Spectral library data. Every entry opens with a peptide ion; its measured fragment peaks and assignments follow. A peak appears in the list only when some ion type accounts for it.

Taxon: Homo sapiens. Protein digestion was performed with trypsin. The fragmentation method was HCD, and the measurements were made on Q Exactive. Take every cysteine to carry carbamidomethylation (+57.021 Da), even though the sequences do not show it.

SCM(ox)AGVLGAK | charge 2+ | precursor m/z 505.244
101.071=8 <AG-CO internal>|129.066=8 <AG internal>|
129.102=28 <y1-H2O>|130.086=15 <y1-NH3>|
133.043=6 <C(cam) immonium>|147.113=30 <y1>|
191.085=5 <M(ox)A-CO internal>|218.150=13 <y2>|
219.080=8 <M(ox)A internal>|220.075=22 <a2>|
228.134=6 <AGV internal>|248.070=63 <b2>|
275.171=55 <y3>|276.101=4 <M(ox)AG internal>|
308.073=7 <CM(ox) internal>|331.106=5 <b3-CH4SO>|
370.245=6 <y4-H2O>|375.169=11 <M(ox)AGV internal>|
388.255=46 <y4>|395.105=13 <b3>|
429.728=12 <y9-CH4SO++>|461.727=23 <y9++>|
473.244=21 <precursor-CH4SO++>|487.323=11 <y5>|
544.344=64 <y6>|615.381=100 <y7>|
698.418=85 <y8-CH4SO>|762.416=80 <y8>
Conf.: firm, 99%